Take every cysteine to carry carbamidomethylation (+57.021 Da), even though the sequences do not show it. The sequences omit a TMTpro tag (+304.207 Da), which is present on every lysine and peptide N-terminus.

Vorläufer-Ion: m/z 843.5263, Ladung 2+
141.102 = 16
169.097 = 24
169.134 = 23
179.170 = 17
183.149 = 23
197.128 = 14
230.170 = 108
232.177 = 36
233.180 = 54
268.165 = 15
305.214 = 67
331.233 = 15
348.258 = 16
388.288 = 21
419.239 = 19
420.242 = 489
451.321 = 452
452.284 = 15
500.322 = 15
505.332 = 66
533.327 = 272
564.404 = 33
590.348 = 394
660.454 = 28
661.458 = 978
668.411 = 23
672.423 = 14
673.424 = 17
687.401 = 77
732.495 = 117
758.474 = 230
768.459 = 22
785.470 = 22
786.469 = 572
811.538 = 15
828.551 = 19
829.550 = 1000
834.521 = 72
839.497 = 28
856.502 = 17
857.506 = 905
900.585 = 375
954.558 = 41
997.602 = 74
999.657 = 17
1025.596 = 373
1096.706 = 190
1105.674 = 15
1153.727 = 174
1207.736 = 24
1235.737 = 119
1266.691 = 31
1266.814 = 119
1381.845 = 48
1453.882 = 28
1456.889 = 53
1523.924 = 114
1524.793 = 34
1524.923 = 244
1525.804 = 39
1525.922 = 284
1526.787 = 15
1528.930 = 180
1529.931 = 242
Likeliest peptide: DLGPVAPAPIK 99%
Modifications: only the fixed ones; Chemical formula: C66[13C]14H134N14[15N]4O20; Theoretical neutral mass: 1685.0373 Da; Intensity explained: 80%; Protein match: Microtubule-associated protein 6 (Map6, Q7TSJ2); Location: 652-662; Organism: Mus musculus; Precursor neutral mass: 1685.038 Da; Order not fixed by the main ion series: none
Peak labels: 141.102: AP-CO internal; 169.097: AP internal; 169.134: PV-CO internal; 197.128: PV internal; 268.165: LGP internal; 305.214: whole tag; 420.242: b1; 451.321: y1; 505.332: a2; 533.327: b2; 564.404: y2; 590.348: b3; 661.458: y3; 687.401: b4; 732.495: y4; 758.474: a5; 768.459: b5-H2O; 786.469: b5; 829.550: y5; 834.521: p-H2O 2+; 839.497: b6-H2O; 857.506: b6; 900.585: y6; 954.558: b7; 997.602: a8; 999.657: y7; 1025.596: b8; 1096.706: y8; 1153.727: y9; 1207.736: a10; 1235.737: b10; 1266.814: y10

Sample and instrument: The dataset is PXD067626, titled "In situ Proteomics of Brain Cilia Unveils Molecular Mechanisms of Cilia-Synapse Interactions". The origin of the sample is Mus musculus. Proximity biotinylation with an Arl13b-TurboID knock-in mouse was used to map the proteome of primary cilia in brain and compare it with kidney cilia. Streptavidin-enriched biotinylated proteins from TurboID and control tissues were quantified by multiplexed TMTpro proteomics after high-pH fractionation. Experimental condition: extract: streptavidin-enriched biotinylated proteins; fraction: fraction 7. Proteins were digested with trypsin. The data were collected using HCD fragmentation.